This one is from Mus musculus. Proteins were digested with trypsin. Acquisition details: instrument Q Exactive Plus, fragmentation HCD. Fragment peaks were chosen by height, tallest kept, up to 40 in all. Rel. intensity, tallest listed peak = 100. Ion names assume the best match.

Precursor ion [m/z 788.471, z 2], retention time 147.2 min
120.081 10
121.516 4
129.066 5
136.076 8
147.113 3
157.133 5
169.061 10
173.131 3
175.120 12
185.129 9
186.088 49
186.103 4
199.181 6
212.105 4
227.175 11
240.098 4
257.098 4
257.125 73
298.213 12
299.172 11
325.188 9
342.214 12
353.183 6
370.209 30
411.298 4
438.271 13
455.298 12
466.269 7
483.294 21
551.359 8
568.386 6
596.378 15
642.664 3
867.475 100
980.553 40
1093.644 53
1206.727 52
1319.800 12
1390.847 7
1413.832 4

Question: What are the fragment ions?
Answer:
- y1, 175.120
- y7, 867.475
- y8, 980.553
- y9, 1093.644
- y10, 1206.727
- y11, 1319.800
- y12, 1390.847
- b2, 186.088
- b3, 257.125
- b4, 370.209
- b5, 483.294
- b6, 596.378
- b2-NH3, 169.061
- b3-NH3, 240.098
- b4-NH3, 353.183
- b5-NH3, 466.269
- a4, 342.214
- a5, 455.298
- a6, 568.386
- int(AI-CO), 157.133
- int(AI), 185.129
- int(II-CO), 199.181
- int(II), 227.175
- int(AII), 298.213
- int(AIIL), 411.298
- imm(F), 120.081

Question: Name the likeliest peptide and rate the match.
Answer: GQAIILLPFFTSLR
Confidence in the match: very strong

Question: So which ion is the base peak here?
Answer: The peak at m/z 867.475 belongs to y7, i.e. the last 7 residues (PFFTSLR), charge 1+.

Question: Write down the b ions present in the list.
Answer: b2, b3, b4, b5 and b6.

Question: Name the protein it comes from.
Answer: DNA-dependent protein kinase catalytic subunit (Prkdc, P97313), residues 1687 to 1700.